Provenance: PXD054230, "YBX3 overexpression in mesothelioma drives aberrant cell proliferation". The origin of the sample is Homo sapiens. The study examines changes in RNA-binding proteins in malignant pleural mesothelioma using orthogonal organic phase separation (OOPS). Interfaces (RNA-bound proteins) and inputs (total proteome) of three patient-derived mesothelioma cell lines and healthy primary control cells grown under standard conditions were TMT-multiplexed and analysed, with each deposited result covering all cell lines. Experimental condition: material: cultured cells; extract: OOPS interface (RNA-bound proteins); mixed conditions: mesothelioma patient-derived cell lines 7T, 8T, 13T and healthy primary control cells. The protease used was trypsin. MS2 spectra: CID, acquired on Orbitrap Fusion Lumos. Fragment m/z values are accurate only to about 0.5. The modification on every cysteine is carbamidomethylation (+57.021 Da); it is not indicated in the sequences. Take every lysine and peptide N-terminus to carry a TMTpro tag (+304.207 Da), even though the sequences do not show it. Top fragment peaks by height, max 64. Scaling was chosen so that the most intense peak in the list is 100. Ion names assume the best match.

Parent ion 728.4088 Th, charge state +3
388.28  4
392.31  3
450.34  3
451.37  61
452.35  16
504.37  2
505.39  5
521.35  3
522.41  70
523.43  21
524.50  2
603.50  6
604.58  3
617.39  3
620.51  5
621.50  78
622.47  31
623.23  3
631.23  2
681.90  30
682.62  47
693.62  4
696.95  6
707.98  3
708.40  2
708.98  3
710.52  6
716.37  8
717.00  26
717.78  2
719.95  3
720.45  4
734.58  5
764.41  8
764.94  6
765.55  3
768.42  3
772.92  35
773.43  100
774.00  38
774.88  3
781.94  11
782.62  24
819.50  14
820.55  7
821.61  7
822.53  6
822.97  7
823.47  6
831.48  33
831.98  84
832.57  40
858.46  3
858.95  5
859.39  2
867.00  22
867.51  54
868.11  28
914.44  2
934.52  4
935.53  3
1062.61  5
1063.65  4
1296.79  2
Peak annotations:
* 392.31 = b1
* 451.37 = y1
* 452.35 = y1 13C
* 504.37 = y2-H2O
* 522.41 = y2
* 523.43 = y2 13C
* 603.50 = y3-H2O
* 621.50 = y3
* 622.47 = y3 13C
* 681.90 = b11^2
* 716.37 = b12-H2O^2
* 720.45 = b5
* 734.58 = y4
* 772.92 = b13-H2O^2
* 781.94 = b13^2
* 819.50 = b6
* 820.55 = b6 13C
* 821.61 = y5
* 831.48 = b14^2
* 867.00 = b15^2
* 934.52 = b7
* 935.53 = b7 13C
* 1062.61 = b8
* 1063.65 = b8 13C
Best match: SIGSAVDQGNESIVAK (prob. 0.99)
Modifications: only the fixed ones | Theoretical neutral mass: 2182.2091 Da | Matched intensity: 46% | Bond coverage: 10 of 15 | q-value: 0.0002 | Protein: Rac GTPase-activating protein 1 (RACGAP1, Q9H0H5) | Organism: Homo sapiens | Order taken from the database: I2-A5, G9-E11